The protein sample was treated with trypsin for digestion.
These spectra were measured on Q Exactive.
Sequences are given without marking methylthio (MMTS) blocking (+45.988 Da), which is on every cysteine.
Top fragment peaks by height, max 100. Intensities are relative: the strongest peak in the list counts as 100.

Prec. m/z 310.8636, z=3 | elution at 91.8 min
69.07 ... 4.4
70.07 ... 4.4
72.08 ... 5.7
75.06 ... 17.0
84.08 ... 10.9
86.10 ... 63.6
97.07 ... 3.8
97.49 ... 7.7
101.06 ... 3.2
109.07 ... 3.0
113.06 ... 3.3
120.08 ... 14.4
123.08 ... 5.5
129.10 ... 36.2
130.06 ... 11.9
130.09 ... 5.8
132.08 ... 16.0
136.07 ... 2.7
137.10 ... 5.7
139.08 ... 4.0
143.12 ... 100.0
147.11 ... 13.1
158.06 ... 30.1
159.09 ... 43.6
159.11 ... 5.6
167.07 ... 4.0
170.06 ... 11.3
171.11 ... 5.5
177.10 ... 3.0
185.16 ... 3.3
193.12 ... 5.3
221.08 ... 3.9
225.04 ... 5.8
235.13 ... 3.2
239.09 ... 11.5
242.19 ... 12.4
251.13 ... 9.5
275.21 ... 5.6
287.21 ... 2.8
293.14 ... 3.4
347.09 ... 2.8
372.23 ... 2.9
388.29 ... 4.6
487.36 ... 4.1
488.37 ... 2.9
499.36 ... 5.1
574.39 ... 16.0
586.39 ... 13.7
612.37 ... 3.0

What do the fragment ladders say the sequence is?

In neutral form, the 3+ precursor at m/z 310.8636 has a mass of 929.569 Da.

y series from the C-terminal end, starting value H2O + H+ (19.018):
y1 147.11: +128.09 = K
y2 275.21: +128.10 = K
y3 388.29: +113.08 = L/I
y4 487.36: +99.07 = V
y5 574.39: +87.03 = S
Spacing between the final y ion and MH+: 356.19 = an unassigned stretch

These singly charged ions give only part of the sequence: <gap 356.19>SVLKK. I and L are not distinguished.

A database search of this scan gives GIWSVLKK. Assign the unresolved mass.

- GIW: calculated 356.185, observed 356.19
Peptide mass: 929.570 Da (calculated).

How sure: almost certain, 99%
Identified fragments: imm(V) (72.08), imm(K-NH3) (84.08), imm(L/I) (86.10), y1-H2O (129.10), y1-NH3 (130.09), a2 (143.12), y1 (147.11), imm(W) (159.09), b2 (171.11), int. LK (242.19), y2 (275.21), y6-NH3²⁺ (372.23), y3 (388.29), y4 (487.36), y5 (574.39)